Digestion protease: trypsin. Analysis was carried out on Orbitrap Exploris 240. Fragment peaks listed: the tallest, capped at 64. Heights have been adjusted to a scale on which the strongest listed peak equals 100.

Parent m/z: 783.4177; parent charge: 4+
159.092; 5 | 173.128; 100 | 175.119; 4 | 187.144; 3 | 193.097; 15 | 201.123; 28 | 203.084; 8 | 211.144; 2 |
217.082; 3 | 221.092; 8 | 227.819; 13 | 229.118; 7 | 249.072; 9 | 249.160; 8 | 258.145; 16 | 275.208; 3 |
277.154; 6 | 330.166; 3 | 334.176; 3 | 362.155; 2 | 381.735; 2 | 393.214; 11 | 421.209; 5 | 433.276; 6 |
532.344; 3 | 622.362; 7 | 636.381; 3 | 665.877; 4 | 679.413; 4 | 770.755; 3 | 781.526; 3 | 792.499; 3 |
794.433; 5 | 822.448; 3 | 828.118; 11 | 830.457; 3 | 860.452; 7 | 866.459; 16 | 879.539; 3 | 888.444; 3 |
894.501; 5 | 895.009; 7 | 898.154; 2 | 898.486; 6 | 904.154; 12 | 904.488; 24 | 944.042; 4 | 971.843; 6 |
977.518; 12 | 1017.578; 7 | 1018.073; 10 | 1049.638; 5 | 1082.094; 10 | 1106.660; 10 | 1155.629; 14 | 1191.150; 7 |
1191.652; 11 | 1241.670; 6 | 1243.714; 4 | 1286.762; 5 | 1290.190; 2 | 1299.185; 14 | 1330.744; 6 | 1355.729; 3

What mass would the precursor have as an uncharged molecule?
Multiplying (m/z − 1.00728) by 4 gives a neutral mass of 3129.642 Da.

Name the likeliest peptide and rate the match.
SLGYIDTAFEFVKETVSHGGSILFVGTKK
Reliability: 99%

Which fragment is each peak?
mz,ion
173.13,a2
193.10,internal GY-CO
201.12,b2
217.08,internal DT
221.09,internal GY
229.12,internal ID
249.16,internal YI-CO
258.15,b3
275.21,y2
277.15,internal YI
330.17,internal IDT
334.18,internal LGY
393.21,a4
421.21,b4
433.28,y4
532.34,y5
622.36,y12++
665.88,y13++
679.41,y6
770.76,y21+++
792.50,y7
794.43,y22+++
828.12,y23+++
830.46,y16++
866.46,y24+++
894.50,y17++
895.01,y17++ M+1
904.15,y25+++
904.49,y25+++ M+1
944.04,y18++
977.52,y27+++
1017.58,y19++
1018.07,y19++ M+1
1049.64,y10
1082.09,y20++
1106.66,y11
1155.63,y21++
1191.15,y22++
1191.65,y22++ M+1
1241.67,y23++
1243.71,y12
1290.19,y24-H2O++
1299.19,y24++
1330.74,y13
1355.73,y25++